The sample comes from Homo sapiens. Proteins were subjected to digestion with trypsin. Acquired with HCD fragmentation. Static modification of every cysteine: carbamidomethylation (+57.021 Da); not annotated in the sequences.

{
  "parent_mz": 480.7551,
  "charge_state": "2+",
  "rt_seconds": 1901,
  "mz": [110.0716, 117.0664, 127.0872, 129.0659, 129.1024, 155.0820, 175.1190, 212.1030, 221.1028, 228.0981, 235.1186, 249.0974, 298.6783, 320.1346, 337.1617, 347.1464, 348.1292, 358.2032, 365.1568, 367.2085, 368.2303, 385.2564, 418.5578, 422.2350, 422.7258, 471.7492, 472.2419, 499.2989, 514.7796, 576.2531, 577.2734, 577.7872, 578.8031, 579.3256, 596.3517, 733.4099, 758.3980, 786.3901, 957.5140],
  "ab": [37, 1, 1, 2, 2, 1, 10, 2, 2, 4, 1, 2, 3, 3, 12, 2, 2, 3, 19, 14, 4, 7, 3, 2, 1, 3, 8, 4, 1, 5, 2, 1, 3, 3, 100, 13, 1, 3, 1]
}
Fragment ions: immonium H (110.0716), y1 (175.1190), PN internal (212.1030), b2 (228.0981), HP internal (235.1186), y5++ (298.6783), b3-H2O (347.1464), b3-NH3 (348.1292), b3 (365.1568), y6++ (367.2085), y3-NH3 (368.2303), y3 (385.2564), y7-NH3++ (422.7258), precursor-H2O++ (471.7492), precursor-NH3++ (472.2419), y4 (499.2989), b5 (576.2531), y5-NH3 (579.3256), y5 (596.3517), y6 (733.4099), a7 (758.3980), b7 (786.3901)
Peptide matches:
1) (ac)-GQHPNPLR (99%)
Elemental formula: C41H65N15O12 | Calculated mass: 959.4937 Da | Precursor error: +2.0 ppm | Explained intensity: 86% | Cleavages seen: 5 of 7 | Measured neutral mass: 959.496 Da | Stretches of unproven order: G1-Q2, P6-L7